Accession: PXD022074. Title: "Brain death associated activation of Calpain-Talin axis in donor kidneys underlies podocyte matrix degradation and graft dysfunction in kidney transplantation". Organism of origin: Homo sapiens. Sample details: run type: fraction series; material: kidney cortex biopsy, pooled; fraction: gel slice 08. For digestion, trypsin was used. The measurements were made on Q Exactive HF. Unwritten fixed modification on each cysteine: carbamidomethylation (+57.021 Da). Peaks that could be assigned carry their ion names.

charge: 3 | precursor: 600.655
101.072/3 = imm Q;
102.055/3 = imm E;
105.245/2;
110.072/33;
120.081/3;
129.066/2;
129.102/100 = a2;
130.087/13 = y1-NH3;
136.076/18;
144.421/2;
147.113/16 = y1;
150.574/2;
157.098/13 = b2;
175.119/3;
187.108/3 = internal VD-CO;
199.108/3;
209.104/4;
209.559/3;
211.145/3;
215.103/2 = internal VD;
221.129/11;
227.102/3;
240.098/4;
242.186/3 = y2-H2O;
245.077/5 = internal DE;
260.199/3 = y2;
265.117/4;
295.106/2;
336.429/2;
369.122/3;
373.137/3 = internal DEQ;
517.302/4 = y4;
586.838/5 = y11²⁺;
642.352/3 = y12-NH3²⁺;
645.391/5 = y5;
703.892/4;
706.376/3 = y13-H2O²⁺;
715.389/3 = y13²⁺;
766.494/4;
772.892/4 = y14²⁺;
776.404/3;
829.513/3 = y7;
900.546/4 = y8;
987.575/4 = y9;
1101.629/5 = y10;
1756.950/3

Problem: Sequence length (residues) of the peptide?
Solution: It contains 17 residues.

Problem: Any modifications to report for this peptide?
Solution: The answer is no.

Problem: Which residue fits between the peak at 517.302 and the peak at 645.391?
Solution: Taking the difference yields 128.089, in agreement with lysine (K), residue mass 128.095.

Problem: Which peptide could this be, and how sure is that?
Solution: GVVDEQANSAALKEQLK (99%)